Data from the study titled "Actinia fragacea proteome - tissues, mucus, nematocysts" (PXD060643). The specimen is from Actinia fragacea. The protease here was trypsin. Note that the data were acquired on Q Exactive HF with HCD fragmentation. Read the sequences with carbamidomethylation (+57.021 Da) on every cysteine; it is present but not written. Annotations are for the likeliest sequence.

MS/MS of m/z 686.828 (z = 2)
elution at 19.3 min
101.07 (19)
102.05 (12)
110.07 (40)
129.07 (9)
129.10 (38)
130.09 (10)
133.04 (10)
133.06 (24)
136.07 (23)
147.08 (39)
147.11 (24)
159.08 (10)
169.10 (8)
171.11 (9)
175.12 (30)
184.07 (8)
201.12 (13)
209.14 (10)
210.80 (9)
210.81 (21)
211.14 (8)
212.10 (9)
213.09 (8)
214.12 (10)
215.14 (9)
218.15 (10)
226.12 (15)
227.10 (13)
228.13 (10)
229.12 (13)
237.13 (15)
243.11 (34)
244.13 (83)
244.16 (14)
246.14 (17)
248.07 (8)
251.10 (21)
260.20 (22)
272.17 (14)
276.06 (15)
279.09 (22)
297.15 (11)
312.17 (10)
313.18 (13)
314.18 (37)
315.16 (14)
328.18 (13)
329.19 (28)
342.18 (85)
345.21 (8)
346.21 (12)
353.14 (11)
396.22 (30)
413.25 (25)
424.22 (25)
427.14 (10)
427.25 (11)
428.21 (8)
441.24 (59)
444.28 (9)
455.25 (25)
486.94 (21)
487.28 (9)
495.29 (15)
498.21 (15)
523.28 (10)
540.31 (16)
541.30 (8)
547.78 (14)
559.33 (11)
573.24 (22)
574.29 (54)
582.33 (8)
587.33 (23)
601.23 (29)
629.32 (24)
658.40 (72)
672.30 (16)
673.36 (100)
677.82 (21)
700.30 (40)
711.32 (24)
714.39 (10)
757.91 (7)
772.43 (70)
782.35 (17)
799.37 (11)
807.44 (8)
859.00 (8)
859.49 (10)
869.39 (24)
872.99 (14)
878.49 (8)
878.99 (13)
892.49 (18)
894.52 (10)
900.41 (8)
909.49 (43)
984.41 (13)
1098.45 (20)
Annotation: y1 175.12; y3 329.19; y6 574.29; y7 673.36; y8 772.43; y9 909.49; y9^2 455.25; y11^2 547.78; y12^2 629.32; b2 279.09; b5 601.23; b6 700.30; b7 799.37; y3-NH3 312.17; a2 251.10; a5 573.24; a6 672.30; precursor-H2O^2 677.82; internal VSG-H2O 226.12; internal VSG 244.13; Imm-Q 101.07; Imm-H 110.07; Imm-Y 136.07
ID: DYGQHVVSGTPGR
P(correct): 99%
Mods: none
Chemical formula: C58H89N19O20
Bonds covered: 8 of 12
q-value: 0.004
Protein: RNA helicase (LOC116302716, A0A6P8IMB1)
Position in protein: 151-163
Precursor neutral mass: 1371.641 Da
Order taken from the database: G3-Q4, S8-T10, P11-G12